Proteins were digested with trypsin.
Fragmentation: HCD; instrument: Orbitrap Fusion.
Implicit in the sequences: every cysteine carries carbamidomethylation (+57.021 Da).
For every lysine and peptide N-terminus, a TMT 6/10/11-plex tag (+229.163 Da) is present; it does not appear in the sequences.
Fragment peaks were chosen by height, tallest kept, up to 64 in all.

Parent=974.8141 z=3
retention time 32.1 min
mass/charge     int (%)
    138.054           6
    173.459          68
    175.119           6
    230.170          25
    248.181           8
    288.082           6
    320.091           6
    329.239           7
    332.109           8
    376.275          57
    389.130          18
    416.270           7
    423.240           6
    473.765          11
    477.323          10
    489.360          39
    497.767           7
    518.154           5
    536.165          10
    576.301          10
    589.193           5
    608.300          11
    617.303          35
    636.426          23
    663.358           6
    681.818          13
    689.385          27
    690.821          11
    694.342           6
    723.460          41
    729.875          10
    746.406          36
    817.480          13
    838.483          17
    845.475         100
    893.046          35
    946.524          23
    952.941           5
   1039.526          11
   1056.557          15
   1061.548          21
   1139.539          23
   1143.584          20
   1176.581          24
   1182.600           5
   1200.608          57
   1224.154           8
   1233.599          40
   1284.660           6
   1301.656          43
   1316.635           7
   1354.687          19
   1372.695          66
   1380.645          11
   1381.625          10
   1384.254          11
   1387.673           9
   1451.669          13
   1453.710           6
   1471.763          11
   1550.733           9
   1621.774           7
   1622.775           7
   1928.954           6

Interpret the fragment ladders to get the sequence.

For the precursor at m/z 974.8141 in charge state 3+, the neutral mass is 2921.420 Da.

y ions in order from the C-terminus, measured from water plus a proton (19.018):
y1 376.275: +357.257 = K(+229.16)
y2 489.360: +113.085 = L/I
y3 636.426: +147.066 = F
y4 723.460: +87.034 = S
y5 838.483: +115.023 = D
y? 1056.557: +218.074 = a gap that fits A + M(+15.99), or M + S (order open)
y? 1143.584: +87.027 = S
y? 1200.608: +57.024 = G
y? 1301.656: +101.048 = T
y? 1372.695: +71.039 = A
y? 1471.763: +99.068 = V
Gap between the last y ion and the whole peptide (MH+): 1450.66 = a gap of unknown composition

b ions in order from the N-terminus, measured from a proton (1.007):
b1 329.239: +328.232 = V with the terminal +229.16
b2 416.270: +87.031 = S
b3 576.301: +160.031 = C(+57.02)
b4 689.385: +113.084 = L/I
b5 746.406: +57.021 = G
b6 845.475: +99.069 = V
b7 946.524: +101.049 = T
b8 1061.548: +115.024 = D
b9 1176.581: +115.033 = D
b10 1233.599: +57.018 = G
b11 1380.645: +147.046 = M(+15.99)
b12 1451.669: +71.024 = A
b13 1550.733: +99.064 = V
b14 1621.774: +71.041 = A

Result: VSCLGVTDDGM[Oxidation]AVATGS[218.074 Da]DSFLK, incomplete where a mass is shown. I and L are not distinguished.

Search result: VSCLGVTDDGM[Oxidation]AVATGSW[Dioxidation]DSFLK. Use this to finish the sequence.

W[Dioxidation] accounts for the 218.074 gap (calc. 218.069).
Calculated mass 2921.419 Da; observed 2921.420 Da.

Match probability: 90%
Identified fragments: 376.28 is y1 +K; 489.36 is y2 +L; 636.43 is y3 +F; 723.46 is y4 +S; 838.48 is y5 +D; 1056.56 is y6 +W[Dioxidation]; 1143.58 is y7 +S; 1200.61 is y8 +G; 1301.66 is y9 +T; 1372.70 is y10 +A; 1471.76 is y11 +V; 329.24 is b1 +V; 416.27 is b2 +S; 576.30 is b3 +C; 689.39 is b4 +L; 746.41 is b5 +G; 845.48 is b6 +V; 946.52 is b7 +T; 1061.55 is b8 +D; 1176.58 is b9 +D; 1233.60 is b10 +G; 1380.65 is b11 +M[Oxidation]; 1451.67 is b12 +A; 1550.73 is b13 +V; 1621.77 is b14 +A; 1039.53 is y6-NH3; 1182.60 is y8-H2O; 1354.69 is y10-H2O; 1316.64 is b11-CH4SO; 1387.67 is b12-CH4SO; 817.48 is a6; 288.08 is int DDG; 320.09 is int DGM[Oxidation]; 332.11 is int TDD; 389.13 is int TDDG; 230.17 is whole tag; 1622.78 is b14 isotope